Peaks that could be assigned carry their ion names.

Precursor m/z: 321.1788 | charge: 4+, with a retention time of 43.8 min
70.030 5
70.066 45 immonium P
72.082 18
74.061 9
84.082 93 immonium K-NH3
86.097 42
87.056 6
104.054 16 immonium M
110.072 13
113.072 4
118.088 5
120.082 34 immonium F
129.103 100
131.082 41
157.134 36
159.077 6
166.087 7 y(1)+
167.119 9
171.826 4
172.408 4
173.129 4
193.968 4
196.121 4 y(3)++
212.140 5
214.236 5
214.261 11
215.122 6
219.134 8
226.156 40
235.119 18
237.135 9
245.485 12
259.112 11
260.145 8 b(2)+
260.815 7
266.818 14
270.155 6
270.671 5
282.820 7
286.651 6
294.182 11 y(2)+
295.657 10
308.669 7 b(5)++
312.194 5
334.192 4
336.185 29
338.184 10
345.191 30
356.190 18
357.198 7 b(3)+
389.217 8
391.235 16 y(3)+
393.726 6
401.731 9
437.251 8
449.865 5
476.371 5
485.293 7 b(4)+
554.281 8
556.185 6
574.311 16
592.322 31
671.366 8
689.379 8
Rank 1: KMPKMKM[+15.9949]PKF (75%); alternatively KMPKM[+15.9949]KMPKF (25%)
Species: Homo sapiens; Observed mass: 1280.686 Da

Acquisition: The biological material was derived from Homo sapiens. Sample details: extract: MHC class I immunoprecipitated peptides. The analysis was done without digesting the sample with a protease. Source instrument: orbitrap.